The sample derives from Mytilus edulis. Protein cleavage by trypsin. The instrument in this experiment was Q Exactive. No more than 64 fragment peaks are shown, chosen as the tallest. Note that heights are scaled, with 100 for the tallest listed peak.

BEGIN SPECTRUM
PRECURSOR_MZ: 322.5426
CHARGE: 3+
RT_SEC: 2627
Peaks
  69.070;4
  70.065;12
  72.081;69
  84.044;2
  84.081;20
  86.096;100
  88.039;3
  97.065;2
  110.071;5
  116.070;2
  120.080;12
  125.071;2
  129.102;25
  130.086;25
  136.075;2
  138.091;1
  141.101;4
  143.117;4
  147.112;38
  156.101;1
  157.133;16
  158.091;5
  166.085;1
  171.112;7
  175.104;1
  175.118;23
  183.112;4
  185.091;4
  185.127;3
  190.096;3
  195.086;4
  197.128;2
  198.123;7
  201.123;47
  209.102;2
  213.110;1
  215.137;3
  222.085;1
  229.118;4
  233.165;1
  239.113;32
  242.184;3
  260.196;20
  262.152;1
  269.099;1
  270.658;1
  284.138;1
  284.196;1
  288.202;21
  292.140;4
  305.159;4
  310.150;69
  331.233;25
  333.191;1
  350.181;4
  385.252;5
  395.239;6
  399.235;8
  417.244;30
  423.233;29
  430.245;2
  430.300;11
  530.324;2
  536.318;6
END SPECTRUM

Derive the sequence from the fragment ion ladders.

The precursor at m/z 322.5426, charge 3+, has a neutral mass of 964.606 Da.

The y-ion series, read from the C-terminus, with a start of 19.018 (water plus a proton):
y1 147.112: +128.094 = K
y2 260.196: +113.084 = L/I
y3 331.233: +71.037 = A
y4 430.300: +99.067 = V
From the last y ion to the intact peptide (MH+): 535.31 = residues left unassigned

Here is the b series, read from the N-terminus and starting from a proton (1.007):
b2 239.113: +238.106 = possibly H + T
b3 310.150: +71.037 = A
b4 423.233: +113.083 = L/I
b5 536.318: +113.085 = L/I

Combined: (238.106 Da)ALLVALK. These steps give only the mass of each gap. Leu and Ile weigh the same, so both are written L.

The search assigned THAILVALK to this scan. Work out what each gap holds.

TH weighs 238.107, for the gap of 238.106.
Its calculated mass is 964.607 Da, and the precursor gives 964.606.

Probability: 0.99
Peak assignments:
72.08: imm(V)
84.08: imm(K-NH3)
86.10: imm(L/I)
110.07: imm(H)
129.10: y1-H2O
130.09: y1-NH3
143.12: internal-VA-CO
147.11: y1
157.13: internal-AI-CO
171.11: internal-VA
185.13: internal-AI
209.10: internal-HA
239.11: b2
242.18: y2-H2O
260.20: y2
284.20: internal-LVA
292.14: b3-H2O
310.15: b3
331.23: y3
395.24: a4
423.23: b4
430.30: y4
536.32: b5